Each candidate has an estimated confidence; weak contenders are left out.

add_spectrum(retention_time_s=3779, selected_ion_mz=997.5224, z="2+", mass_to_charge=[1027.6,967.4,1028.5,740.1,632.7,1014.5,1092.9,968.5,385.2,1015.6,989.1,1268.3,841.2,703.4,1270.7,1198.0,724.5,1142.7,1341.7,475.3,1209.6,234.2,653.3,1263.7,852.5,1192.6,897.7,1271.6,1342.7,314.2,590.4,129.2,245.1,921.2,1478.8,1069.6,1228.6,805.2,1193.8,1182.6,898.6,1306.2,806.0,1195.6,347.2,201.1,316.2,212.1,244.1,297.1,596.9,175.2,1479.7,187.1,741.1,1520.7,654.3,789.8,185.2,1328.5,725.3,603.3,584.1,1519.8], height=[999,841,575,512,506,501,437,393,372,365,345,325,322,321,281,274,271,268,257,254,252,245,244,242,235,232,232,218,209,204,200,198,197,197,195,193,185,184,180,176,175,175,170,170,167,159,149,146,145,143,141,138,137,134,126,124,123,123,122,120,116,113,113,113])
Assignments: 234.2 -> y2 +SK | 347.2 -> y3 +L | 475.3 -> y4 +Q | 590.4 -> y5 +D | 703.4 -> y6 +L | 1027.6 -> y9 +PQV | 1142.7 -> y10 +D | 1270.7 -> y11 +Q | 1341.7 -> y12 +A | 1478.8 -> y13 +H | 740.1 -> y13^2+ | 841.2 -> y15^2+ +AM | 897.7 -> y16^2+ +L | 201.1 -> b2 +SI | 314.2 -> b3 +L | 385.2 -> b4 +A | 653.3 -> b6 +MH | 724.5 -> b7 +A | 852.5 -> b8 +Q | 967.4 -> b9 +D | 1192.6 -> b11 +PQ | 596.9 -> b11^2+ | 1519.8 -> b14 +VLD | 129.2 -> y1-H2O | 1263.7 -> a12 | 654.3 -> b6 isotope | 725.3 -> b7 isotope | 968.5 -> b9 isotope | 1028.5 -> y9 isotope | 1193.8 -> b11 isotope | 1271.6 -> y11 isotope | 1342.7 -> y12 isotope | 1479.7 -> y13 isotope | 1520.7 -> b14 isotope
Leading candidate: SILAMHAQDPQVLDQLSK (0.99)
Mods: none
Share of listed intensity explained: 60%
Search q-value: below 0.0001

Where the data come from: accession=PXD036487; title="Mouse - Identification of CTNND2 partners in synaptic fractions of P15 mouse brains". Species sampled: Mus musculus. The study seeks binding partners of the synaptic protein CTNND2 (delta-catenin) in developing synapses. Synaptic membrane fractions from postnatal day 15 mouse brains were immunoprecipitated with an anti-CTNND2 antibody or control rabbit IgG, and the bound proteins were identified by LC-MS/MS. Conditions of this sample: strain: Swiss; material: brain synaptic membrane fraction; time: postnatal day 15. Peptides were produced with trypsin as the protease. Tandem mass spectra were obtained on Orbitrap Fusion by means of HCD fragmentation. Low-resolution MS/MS; allow 0.5 m/z on fragment masses.